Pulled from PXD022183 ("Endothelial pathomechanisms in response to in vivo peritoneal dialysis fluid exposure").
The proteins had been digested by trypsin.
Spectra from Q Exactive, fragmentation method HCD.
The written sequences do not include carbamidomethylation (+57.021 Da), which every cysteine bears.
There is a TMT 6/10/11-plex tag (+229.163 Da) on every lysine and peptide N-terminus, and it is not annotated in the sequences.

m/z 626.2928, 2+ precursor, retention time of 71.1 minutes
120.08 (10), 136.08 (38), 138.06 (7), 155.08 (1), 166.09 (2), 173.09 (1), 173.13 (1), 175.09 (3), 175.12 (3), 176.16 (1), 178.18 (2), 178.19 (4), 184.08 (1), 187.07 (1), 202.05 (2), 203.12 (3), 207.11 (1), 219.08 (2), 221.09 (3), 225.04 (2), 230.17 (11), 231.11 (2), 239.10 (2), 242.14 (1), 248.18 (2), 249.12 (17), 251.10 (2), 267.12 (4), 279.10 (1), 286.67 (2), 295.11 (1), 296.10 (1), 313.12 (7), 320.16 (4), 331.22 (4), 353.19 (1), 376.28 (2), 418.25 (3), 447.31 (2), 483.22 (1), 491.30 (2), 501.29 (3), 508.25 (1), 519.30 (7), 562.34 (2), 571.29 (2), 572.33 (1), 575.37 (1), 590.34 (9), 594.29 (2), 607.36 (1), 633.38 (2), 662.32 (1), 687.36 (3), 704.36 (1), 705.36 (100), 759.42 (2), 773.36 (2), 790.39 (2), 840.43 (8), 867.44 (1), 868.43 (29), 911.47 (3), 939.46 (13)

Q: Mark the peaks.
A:
| m/z | ion |
|---|---|
| 120.08 | imm(F) |
| 136.08 | imm(Y) |
| 155.08 | internal TA-H2O |
| 166.09 | y1 |
| 173.09 | internal TA |
| 187.07 | internal AD |
| 219.08 | internal AM[+15.9949] |
| 230.17 | whole tag |
| 249.12 | y2-CH4SO |
| 251.10 | internal DY-CO |
| 279.10 | internal DY |
| 295.11 | y2-H2O |
| 313.12 | y2 |
| 320.16 | y3-CH4SO |
| 331.22 | b1 |
| 418.25 | b2 |
| 483.22 | y4-CH4SO |
| 491.30 | a3 |
| 501.29 | b3-H2O |
| 519.30 | b3 |
| 562.34 | a4 |
| 572.33 | b4-H2O |
| 590.34 | b4 |
| 594.29 | precursor-CH4SO++ |
| 687.36 | b5-H2O |
| 705.36 | b5 |
| 840.43 | a6 |
| 868.43 | b6 |
| 911.47 | a7 |
| 939.46 | b7 |

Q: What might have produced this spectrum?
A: TSTADYAM[+15.9949]F (prob. 99%)

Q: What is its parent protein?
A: Fibrinogen gamma chain (FGG, P02679), residues 283 to 291.

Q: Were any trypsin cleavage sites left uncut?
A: Missed cleavages: none.